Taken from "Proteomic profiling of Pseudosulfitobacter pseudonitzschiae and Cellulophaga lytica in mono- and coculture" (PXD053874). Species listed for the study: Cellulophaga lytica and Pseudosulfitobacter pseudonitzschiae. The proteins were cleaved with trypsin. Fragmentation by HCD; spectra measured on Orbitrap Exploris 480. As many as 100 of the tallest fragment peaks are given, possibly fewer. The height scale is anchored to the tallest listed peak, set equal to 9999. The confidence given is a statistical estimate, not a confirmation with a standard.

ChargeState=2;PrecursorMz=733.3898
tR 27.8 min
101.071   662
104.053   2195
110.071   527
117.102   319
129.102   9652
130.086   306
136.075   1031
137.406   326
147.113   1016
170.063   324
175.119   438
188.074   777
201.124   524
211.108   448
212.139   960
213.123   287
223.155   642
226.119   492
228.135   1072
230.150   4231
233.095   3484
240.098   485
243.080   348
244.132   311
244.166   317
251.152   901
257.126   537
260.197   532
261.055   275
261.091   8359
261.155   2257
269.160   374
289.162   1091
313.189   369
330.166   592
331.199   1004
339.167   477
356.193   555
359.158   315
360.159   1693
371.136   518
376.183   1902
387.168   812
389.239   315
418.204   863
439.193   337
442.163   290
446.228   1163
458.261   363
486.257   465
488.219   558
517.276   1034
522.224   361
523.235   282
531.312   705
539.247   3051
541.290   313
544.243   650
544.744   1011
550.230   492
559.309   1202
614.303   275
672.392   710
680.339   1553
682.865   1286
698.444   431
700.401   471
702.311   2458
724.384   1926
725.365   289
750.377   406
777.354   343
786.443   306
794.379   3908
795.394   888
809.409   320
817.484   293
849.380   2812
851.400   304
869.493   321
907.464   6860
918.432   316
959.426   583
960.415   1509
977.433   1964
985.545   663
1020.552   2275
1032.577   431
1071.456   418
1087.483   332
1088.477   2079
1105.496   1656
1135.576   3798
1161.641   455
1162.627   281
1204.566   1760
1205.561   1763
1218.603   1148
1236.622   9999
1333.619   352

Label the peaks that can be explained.
175.12 = y1 +R; 289.16 = y2 +N; 418.20 = y3 +E; 517.28 = y4 +V; 680.34 = y5 +Y; 794.38 = y6 +N; 907.46 = y7 +L; 1020.55 = y8 +I; 1135.58 = y9 +D; 1236.62 = y10 +T; 682.87 = y11²⁺ +K; 230.15 = b2 +TK; 331.20 = b3 +T; 446.23 = b4 +D; 559.31 = b5 +I; 672.39 = b6 +L; 786.44 = b7 +N; 777.35 = y6-NH3; 1218.60 = y10-H2O; 212.14 = b2-H2O; 213.12 = b2-NH3; 313.19 = b3-H2O; 531.31 = a5; 724.38 = prec-H2O²⁺; 330.17 = int(TDI); 458.26 = int(KTDI); 136.08 = imm. Y

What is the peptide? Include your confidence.
TKTDILNYVENR, 99%

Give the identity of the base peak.
mz=1236.622; ion=y10; description=the last 10 residues (TDILNYVENR), charge 1+

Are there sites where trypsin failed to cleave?
Yes, 1: after K2.

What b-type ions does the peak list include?
b2, b3, b4, b5, b6 and b7.

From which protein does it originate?
Dihydrolipoamide acetyltransferase component of pyruvate dehydrogenase complex (Celly_0487, F0R9Z3, Cellulophaga lytica), residues 164 to 175.